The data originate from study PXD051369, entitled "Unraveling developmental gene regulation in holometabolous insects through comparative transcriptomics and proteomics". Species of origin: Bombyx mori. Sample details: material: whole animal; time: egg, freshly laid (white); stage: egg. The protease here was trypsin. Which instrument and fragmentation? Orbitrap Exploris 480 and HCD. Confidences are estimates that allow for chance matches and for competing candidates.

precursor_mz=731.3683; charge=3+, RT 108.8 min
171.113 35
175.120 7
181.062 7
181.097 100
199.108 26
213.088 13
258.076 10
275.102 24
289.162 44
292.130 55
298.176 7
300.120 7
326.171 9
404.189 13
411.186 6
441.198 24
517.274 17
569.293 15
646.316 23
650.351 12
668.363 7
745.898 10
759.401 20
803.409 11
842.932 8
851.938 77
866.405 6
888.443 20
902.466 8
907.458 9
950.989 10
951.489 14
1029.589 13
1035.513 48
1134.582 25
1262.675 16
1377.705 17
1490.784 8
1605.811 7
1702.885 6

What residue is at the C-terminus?
That is arginine (R).

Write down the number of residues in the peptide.
Its length is 19 residues.

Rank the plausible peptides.
YQPTPN[+0.9840]IDKVFEIEIDGGR (99%)

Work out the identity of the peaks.
175.120 [y1+ +R]; 289.162 [y3+ +GG]; 404.189 [y4+ +D]; 517.274 [y5+ +I]; 646.316 [y6+ +E]; 759.401 [y7+ +I]; 888.443 [y8+ +E]; 1035.513 [y9+ +F]; 1134.582 [y10+ +V]; 1262.675 [y11+ +K]; 1377.705 [y12+ +D]; 1490.784 [y13+ +I]; 745.898 [y13++]; 1605.811 [y14+ +N[+0.9840]]; 803.409 [y14++]; 851.938 [y15++ +P]; 902.466 [y16++ +T]; 950.989 [y17++ +P]; 292.130 [b2+ +YQ]; 842.932 [y15-H2O++]; 275.102 [b2-NH3+]; 171.113 [internal PT-CO]; 181.097 [internal PT-H2O]; 199.108 [internal PT]; 213.088 [internal PN[+0.9840]]; 326.171 [internal PN[+0.9840]I]; 411.186 [internal PTPN[+0.9840]]; 441.198 [internal PN[+0.9840]ID]; 569.293 [internal PN[+0.9840]IDK]; 668.363 [internal PN[+0.9840]IDKV]; 951.489 [y17++ M+1]

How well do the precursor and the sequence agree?
Calculation gives m/z 731.3672, hence an error of +1.5 ppm.

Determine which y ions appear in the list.
y1, y3, y4, y5, y6, y7, y8, y9, y10, y11, y12, y13, y14, y15, y16 and y17.